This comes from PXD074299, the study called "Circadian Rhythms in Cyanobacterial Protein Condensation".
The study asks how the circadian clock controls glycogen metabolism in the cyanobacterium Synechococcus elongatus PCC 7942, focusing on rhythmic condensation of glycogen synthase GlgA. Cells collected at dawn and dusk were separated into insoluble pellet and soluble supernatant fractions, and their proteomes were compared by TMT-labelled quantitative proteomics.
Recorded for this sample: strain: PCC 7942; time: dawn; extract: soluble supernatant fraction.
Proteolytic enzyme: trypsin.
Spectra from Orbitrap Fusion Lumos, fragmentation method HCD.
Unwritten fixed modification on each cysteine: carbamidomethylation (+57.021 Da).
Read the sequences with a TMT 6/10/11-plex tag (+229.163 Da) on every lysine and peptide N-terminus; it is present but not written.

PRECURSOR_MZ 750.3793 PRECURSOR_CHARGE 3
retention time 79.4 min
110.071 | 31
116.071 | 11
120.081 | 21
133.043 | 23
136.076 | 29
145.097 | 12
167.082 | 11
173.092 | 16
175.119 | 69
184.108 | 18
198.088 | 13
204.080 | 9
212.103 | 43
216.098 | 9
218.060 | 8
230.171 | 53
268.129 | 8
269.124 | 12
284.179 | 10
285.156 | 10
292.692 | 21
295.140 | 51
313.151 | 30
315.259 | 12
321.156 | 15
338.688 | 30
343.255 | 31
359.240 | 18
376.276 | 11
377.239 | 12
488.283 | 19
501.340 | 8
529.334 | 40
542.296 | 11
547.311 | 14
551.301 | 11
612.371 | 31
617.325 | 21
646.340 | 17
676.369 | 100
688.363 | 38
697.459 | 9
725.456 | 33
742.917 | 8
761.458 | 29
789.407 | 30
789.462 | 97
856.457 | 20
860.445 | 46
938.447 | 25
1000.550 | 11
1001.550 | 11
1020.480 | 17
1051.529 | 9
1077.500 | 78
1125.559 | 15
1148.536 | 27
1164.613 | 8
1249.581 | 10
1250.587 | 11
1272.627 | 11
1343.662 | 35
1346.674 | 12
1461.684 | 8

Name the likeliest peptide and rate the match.
IWM(ox)LPNTAGCATAEEAIR, probability 99%

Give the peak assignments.
imm(C(cam)) (133.043); int. TA-CO (145.097); int. TA (173.092); y1 (175.119); int. PN-CO (184.108); int. NT-H2O (198.088); int. PN (212.103); int. NT (216.098); int. GC (218.060); intact tag (230.171); int. PNT-H2O (295.140); int. PNT (313.151); a1 (315.259); b1 (343.255); y3 (359.240); y4 (488.283); a2 (501.340); b2 (529.334); b3-CH4SO (612.371); y5 (617.325); b3 (676.369); y6 (688.363); b4-CH4SO (725.456); y7 (789.407); y8 (860.445); b6 (1000.550); b6 isotope (1001.550); y9 (1020.480); y10 (1077.500); y11 (1148.536); y12 (1249.581); y12 isotope (1250.587)